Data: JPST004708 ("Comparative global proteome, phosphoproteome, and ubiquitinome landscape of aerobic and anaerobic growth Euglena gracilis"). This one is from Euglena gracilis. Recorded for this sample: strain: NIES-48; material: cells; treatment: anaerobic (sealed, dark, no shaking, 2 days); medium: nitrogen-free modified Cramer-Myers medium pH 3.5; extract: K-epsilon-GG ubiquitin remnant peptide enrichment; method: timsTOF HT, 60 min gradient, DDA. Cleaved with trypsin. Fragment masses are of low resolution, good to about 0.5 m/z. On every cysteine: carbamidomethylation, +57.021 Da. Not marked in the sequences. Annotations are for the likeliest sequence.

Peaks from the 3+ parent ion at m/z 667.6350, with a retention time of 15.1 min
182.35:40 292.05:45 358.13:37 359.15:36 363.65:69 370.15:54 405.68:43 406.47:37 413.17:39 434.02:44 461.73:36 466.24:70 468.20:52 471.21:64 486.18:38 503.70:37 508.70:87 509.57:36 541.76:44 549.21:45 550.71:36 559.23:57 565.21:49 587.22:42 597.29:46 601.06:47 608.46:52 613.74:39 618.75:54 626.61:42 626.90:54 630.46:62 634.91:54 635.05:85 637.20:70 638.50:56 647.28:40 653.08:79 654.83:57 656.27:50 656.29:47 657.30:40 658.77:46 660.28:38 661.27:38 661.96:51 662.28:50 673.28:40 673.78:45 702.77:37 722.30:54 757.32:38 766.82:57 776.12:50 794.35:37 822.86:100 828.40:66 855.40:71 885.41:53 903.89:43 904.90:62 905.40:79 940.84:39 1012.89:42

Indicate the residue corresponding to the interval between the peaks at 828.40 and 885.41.
The separation is 57.01, consistent with glycine (G) at residue mass 57.02.

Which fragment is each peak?
466.24: y3
597.29: y4
855.40: y6
559.23: y8²⁺
587.22: y9²⁺
673.78: y11²⁺
822.86: y14²⁺
903.89: y15²⁺
358.13: b3
471.21: b4
656.27: b6
757.32: b7
828.40: b8
885.41: b9
638.50: b12²⁺
702.77: b13²⁺
661.96: precursor-H2O³⁺

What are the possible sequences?
1) GHYLNATAGTCEEMYKR [99%]

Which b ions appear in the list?
b3, b4, b6, b7, b8, b9, b12 and b13.